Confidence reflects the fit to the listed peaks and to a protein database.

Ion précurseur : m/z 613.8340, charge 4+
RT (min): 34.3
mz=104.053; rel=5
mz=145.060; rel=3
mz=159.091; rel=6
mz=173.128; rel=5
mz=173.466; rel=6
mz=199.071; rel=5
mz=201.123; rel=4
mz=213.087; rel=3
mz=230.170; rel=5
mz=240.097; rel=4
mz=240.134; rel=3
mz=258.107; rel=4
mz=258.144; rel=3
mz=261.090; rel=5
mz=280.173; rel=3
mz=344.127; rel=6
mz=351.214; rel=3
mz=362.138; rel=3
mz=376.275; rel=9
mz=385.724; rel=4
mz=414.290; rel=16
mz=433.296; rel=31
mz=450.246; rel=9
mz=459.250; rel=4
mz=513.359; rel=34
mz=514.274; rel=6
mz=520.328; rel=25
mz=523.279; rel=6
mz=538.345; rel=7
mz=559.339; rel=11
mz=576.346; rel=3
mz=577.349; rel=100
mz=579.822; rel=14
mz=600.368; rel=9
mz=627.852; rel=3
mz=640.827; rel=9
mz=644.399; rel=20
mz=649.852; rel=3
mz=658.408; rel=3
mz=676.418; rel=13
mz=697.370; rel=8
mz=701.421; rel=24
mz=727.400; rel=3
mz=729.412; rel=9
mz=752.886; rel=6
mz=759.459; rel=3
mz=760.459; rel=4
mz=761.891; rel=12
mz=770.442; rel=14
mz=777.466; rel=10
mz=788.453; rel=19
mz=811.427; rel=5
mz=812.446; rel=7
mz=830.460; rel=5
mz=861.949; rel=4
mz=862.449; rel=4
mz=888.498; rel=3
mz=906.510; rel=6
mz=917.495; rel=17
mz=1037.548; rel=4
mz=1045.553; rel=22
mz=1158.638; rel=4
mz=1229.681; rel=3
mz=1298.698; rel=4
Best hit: (tmt)-IAVMGSEQLASVMETVGSGK(tmt), almost certain, 99%
Modifications: a TMT 6/10/11-plex tag on the N-terminus and a TMT 6/10/11-plex tag on K20
Calculated mass: 2451.3119 Da
Error: -2.0 ppm
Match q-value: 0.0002
Protein match: methylcrotonoyl-CoA carboxylase (CTHT_0013320, G0S1E6)
Annotation:
mz=104.053; rel=5; ion=immonium M
mz=145.060; rel=3; ion=GS internal
mz=159.091; rel=6; ion=?
mz=173.128; rel=5; ion=TV-CO internal
mz=173.466; rel=6; ion=?
mz=199.071; rel=5; ion=?
mz=201.123; rel=4; ion=TV internal
mz=213.087; rel=3; ion=?
mz=230.170; rel=5; ion=cleaved tag
mz=240.097; rel=4; ion=EQ-H2O internal
mz=240.134; rel=3; ion=ASV-H2O internal
mz=258.107; rel=4; ion=EQ internal
mz=258.144; rel=3; ion=ASV internal
mz=261.090; rel=5; ion=ME internal
mz=280.173; rel=3; ion=y4-H2O^2
mz=344.127; rel=6; ion=MET-H2O internal
mz=351.214; rel=3; ion=?
mz=362.138; rel=3; ion=MET internal
mz=376.275; rel=9; ion=y1
mz=385.724; rel=4; ion=?
mz=414.290; rel=16; ion=b2
mz=433.296; rel=31; ion=y2
mz=450.246; rel=9; ion=?
mz=459.250; rel=4; ion=?
mz=513.359; rel=34; ion=b3
mz=514.274; rel=6; ion=?
mz=520.328; rel=25; ion=y3
mz=523.279; rel=6; ion=?
mz=538.345; rel=7; ion=?
mz=559.339; rel=11; ion=y4-H2O
mz=576.346; rel=3; ion=?
mz=577.349; rel=100; ion=y4
mz=579.822; rel=14; ion=?
mz=600.368; rel=9; ion=?
mz=627.852; rel=3; ion=?
mz=640.827; rel=9; ion=?
mz=644.399; rel=20; ion=b4
mz=649.852; rel=3; ion=?
mz=658.408; rel=3; ion=y5-H2O
mz=676.418; rel=13; ion=y5
mz=697.370; rel=8; ion=?
mz=701.421; rel=24; ion=b5
mz=727.400; rel=3; ion=?
mz=729.412; rel=9; ion=?
mz=752.886; rel=6; ion=?
mz=759.459; rel=3; ion=y6-H2O
mz=760.459; rel=4; ion=a6
mz=761.891; rel=12; ion=?
mz=770.442; rel=14; ion=b6-H2O
mz=777.466; rel=10; ion=y6
mz=788.453; rel=19; ion=b6
mz=811.427; rel=5; ion=?
mz=812.446; rel=7; ion=?
mz=830.460; rel=5; ion=?
mz=861.949; rel=4; ion=?
mz=862.449; rel=4; ion=?
mz=888.498; rel=3; ion=y7-H2O
mz=906.510; rel=6; ion=y7
mz=917.495; rel=17; ion=b7
mz=1037.548; rel=4; ion=y8
mz=1045.553; rel=22; ion=b8
mz=1158.638; rel=4; ion=b9
mz=1229.681; rel=3; ion=b10
mz=1298.698; rel=4; ion=b11-H2O

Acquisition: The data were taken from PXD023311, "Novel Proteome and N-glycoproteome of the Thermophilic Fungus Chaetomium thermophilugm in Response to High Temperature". The origin of the sample is Thermochaetoides thermophila. Sample conditions: strain: CGMCC 3.17990; material: mycelium; medium: CCM medium; time: 3 days growth; temperature: 30, 50 and 55 °C mixed in one TMT set; fraction: 15. Proteolytic enzyme: trypsin. The instrument was Q Exactive Plus, and the fragmentation method was HCD.